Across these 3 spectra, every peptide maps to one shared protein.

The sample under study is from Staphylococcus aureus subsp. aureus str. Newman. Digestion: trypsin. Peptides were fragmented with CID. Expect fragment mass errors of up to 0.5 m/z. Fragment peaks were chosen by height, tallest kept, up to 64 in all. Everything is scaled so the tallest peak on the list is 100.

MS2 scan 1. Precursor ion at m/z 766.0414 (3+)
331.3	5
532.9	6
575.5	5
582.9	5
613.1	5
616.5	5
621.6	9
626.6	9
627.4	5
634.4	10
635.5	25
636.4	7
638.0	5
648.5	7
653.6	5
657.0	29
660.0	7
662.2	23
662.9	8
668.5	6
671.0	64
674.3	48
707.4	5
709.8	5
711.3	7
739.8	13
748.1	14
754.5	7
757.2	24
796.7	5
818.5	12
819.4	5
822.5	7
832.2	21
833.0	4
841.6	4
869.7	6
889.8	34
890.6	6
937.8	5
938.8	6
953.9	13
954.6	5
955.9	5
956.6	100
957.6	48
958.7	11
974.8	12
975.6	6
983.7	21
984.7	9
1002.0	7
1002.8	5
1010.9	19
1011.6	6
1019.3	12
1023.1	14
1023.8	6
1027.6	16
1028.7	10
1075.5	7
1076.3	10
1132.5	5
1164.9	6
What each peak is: 331.3 = y3+ +ALK, 956.6 = y9+, 1027.6 = y10+ +A, 582.9 = y11++ +H, 739.8 = y14++ +GQQ, 796.7 = y15++ +N, 889.8 = y17++ +DA, 953.9 = y18++ +K, 1010.9 = y19++ +N, 674.3 = y19+++, 634.4 = b5+, 1132.5 = b10+, 635.5 = b11++ +H, 671.0 = b12++ +A, 748.1 = b14++ +PG, 869.7 = b16++ +WG, 983.7 = b18++ +LD, 1019.3 = b19++ +A, 626.6 = b11-H2O++, 974.8 = b18-H2O++, 832.2 = y16++ or b15-H2O++, 957.6 = y9+ isotope, 1028.7 = y10+ isotope
Sequences that fit:
- FENKDANGQQHAPGWGLDALK - 0.99

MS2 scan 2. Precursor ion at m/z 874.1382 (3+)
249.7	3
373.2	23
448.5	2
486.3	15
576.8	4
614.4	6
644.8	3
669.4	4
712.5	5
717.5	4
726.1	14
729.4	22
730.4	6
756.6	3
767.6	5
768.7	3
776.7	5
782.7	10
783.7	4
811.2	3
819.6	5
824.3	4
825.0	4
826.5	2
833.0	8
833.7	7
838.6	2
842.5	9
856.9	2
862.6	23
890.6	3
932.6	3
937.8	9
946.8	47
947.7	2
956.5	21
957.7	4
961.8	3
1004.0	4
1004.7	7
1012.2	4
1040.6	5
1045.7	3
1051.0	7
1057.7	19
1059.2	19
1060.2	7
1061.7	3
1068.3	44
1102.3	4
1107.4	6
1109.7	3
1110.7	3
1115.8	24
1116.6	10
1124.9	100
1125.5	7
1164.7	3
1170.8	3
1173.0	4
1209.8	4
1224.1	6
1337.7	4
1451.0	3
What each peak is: 373.2 = y3+ +PTR, 486.3 = y4+ +L, 614.4 = y5+ +Q, 729.4 = y6+ +D, 842.5 = y7+ +L, 956.5 = y8+ +N, 1057.7 = y9+ +T, 1170.8 = y10+ +L, 756.6 = y13++ +VEL, 1109.7 = b9+, 1337.7 = b11+ +VE, 669.4 = b11++, 726.1 = b12++ +L, 833.0 = b14++ +LT, 946.8 = b16++ +NL, 1004.0 = b17++ +D, 1068.3 = b18++ +Q, 1124.9 = b19++ +L, 1040.6 = y9-NH3+, 937.8 = b16-H2O++, 1059.2 = b18-H2O++, 1115.8 = b19-H2O++ or y19++, 730.4 = y6+ isotope, 957.7 = y8+ isotope
Sequences that fit:
- YILGQDKYQVELLTNLDQLPTR - 0.99

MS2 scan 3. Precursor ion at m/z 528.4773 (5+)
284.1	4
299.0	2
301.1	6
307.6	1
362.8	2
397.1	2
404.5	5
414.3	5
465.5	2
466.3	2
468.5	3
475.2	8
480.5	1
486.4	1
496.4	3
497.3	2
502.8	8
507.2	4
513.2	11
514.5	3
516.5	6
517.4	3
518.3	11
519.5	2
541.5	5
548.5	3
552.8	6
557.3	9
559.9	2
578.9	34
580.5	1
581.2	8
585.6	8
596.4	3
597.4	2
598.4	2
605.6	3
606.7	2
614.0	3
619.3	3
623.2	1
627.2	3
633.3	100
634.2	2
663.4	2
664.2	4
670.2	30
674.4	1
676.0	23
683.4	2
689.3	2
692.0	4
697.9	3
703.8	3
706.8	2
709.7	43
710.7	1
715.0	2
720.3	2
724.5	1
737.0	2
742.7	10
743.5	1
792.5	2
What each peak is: 663.4 = y11++, 578.9 = y15+++, 633.3 = y16+++ +Y, 676.0 = y17+++ +Q, 709.7 = y18+++ +T, 301.1 = b2+ +WN, 414.3 = b3+ +I, 513.2 = b4+ +V, 742.7 = y19+++ or b6+
Sequences that fit:
- WNIVTQYGTHIDAPIHFVENKR - 0.99

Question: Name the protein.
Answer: Uncharacterized protein (NWMN_0347, A0A0H3K6W6).

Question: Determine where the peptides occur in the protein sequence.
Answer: WNIVTQYGTHIDAPIHFVENKR (56-77), FENKDANGQQHAPGWGLDALK (145-165), YILGQDKYQVELLTNLDQLPTR (200-221).

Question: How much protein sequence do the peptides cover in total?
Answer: That is 65 of 250 residues, so 26%.